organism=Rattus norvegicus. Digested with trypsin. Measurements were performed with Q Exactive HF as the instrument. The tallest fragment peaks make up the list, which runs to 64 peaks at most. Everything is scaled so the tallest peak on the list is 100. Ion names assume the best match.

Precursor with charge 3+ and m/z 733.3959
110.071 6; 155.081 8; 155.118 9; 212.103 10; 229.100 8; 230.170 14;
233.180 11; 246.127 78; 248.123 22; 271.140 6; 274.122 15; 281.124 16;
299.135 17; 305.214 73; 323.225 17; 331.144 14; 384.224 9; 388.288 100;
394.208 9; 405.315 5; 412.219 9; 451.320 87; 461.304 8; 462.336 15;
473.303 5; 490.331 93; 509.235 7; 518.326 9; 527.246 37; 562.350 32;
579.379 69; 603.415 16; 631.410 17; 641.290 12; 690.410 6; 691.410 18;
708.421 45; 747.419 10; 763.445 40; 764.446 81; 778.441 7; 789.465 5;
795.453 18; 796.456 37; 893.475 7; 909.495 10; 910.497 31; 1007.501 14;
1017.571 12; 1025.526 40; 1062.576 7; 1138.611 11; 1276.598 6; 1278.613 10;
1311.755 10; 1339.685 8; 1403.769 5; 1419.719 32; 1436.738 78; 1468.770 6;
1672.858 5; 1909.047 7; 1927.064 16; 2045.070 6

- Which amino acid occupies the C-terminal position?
  K = lysine.

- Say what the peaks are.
  451.320	y1
579.379	y2
708.421	y3
795.453	y4
909.495	y5
274.122	b2
331.144	b3
763.445	b4
562.350	y2-NH3
690.410	y3-H2O
1007.501	y6-NH3
246.127	a2
212.103	int. PGG
299.135	int. PGGS
412.219	int. PGGSL
527.246	int. PGGSLD
603.415	int. IGK(tmtpro)
305.214	whole tag

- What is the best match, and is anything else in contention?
  C(cam)IGK(tmtpro)PGGSLDNSEQK(tmtpro) (0.99)

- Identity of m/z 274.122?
  The identity of the m/z 274.122 peak is b2: the first 2 residues (CI), charge 1+.

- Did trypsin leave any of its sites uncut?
  Zero.

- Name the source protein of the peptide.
  Mitochondrial import inner membrane translocase subunit Tim13 (Timm13, P62076), residues 50 to 64.

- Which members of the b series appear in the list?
  b2, b3 and b4.